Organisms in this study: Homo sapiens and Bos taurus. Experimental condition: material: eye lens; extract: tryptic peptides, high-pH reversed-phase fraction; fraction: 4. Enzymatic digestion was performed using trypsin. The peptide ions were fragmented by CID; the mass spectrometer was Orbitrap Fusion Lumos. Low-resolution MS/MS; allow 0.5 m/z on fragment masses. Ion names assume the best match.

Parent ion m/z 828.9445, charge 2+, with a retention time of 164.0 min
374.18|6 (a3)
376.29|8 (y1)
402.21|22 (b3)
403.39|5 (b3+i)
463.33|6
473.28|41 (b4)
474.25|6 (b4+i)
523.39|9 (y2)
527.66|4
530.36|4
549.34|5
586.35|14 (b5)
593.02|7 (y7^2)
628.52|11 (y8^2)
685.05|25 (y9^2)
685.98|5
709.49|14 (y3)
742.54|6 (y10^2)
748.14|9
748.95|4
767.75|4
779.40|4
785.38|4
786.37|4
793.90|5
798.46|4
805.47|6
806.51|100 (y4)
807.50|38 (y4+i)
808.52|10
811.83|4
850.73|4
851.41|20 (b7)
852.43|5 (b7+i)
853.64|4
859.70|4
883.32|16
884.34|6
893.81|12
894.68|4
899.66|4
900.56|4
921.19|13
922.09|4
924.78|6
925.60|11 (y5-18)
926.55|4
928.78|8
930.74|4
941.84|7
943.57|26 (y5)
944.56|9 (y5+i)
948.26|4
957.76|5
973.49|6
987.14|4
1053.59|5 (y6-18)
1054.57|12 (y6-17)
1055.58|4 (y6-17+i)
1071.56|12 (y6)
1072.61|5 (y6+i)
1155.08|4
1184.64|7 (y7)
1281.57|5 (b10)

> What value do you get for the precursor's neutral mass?
Take the m/z, subtract 1.00728, multiply what remains by 2, and you get 1655.874 Da.

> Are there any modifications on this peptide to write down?
Yes, this peptide carries acetylation on the N-terminus and a TMT 6/10/11-plex tag on K11.

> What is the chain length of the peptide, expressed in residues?
11 amino acid residues.

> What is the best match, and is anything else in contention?
[Acetyl]-MDIAIQHPWFK[TMT6plex] (confident)

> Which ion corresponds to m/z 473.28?
m/z 473.28 is b4: the first 4 residues (MDIA), charge 1+.

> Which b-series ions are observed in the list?
b3, b4, b5, b7 and b10.

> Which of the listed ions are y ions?
y1, y2, y3, y4, y5, y6, y7, y8, y9 and y10.